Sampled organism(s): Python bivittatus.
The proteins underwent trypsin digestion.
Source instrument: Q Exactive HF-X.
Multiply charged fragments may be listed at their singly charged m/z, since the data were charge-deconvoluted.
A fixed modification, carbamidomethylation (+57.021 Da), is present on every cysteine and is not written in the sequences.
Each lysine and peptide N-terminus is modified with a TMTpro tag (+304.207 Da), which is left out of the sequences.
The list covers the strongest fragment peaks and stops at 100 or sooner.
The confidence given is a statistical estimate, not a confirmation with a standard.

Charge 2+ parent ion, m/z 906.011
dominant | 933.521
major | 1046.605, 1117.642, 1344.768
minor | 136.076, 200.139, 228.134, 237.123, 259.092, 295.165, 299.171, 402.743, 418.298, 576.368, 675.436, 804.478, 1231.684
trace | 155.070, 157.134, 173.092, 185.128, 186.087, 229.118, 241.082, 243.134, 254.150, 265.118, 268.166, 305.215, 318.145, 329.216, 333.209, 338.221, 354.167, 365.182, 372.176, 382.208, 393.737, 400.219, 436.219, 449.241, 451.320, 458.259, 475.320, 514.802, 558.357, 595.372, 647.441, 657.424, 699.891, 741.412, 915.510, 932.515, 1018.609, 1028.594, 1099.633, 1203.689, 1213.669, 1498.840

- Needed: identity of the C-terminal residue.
  L/I = leucine or isoleucine.

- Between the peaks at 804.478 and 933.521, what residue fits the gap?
  The gap equals 129.043 and corresponds to glutamate (E), which has a residue mass of 129.043.

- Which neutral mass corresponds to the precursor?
  Computed: 1810.007 Da. Method: (m/z − 1.00728) × 2.

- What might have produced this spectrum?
  LGTVEELANLATYL (confidence 99%)

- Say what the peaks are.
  {"295.165": "y2 +YL", "418.298": "b1 +L", "475.320": "b2 +G", "576.368": "b3 +T", "675.436": "b4 +V", "804.478": "b5 +E", "933.521": "b6 +E", "1046.605": "b7 +L", "1117.642": "b8 +A", "1231.684": "b9 +N", "1344.768": "b10 +L", "449.241": "y4-H2O", "558.357": "b3-H2O", "657.424": "b4-H2O", "915.510": "b6-H2O", "1028.594": "b7-H2O", "1099.633": "b8-H2O", "1213.669": "b9-H2O", "1498.840": "b12-H2O", "647.441": "a4", "1018.609": "a7", "1203.689": "a9", "157.134": "internal LA-CO", "173.092": "internal AT", "185.128": "internal LA", "186.087": "internal AN", "200.139": "internal NL-CO", "228.134": "internal NL", "229.118": "internal VE", "237.123": "internal TY-CO", "241.082": "internal EE-H2O", "243.134": "internal EL", "259.092": "internal EE", "265.118": "internal TY", "299.171": "internal LAN", "354.167": "internal EEL-H2O", "372.176": "internal EEL", "400.219": "internal NLAT", "136.076": "imm(Y)", "305.215": "whole tag"}

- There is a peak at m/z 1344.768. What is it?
  m/z 1344.768 is assigned as b10, that is, the first 10 residues (LGTVEELANL), charge 1+.

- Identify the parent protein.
  2,4-dienoyl-CoA reductase [(3E)-enoyl-CoA-producing], mitochondrial (DECR1, A0A9F2RAS1), residues 272 to 285.

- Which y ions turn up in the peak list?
  y2.

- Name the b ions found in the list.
  b1, b2, b3, b4, b5, b6, b7, b8, b9 and b10.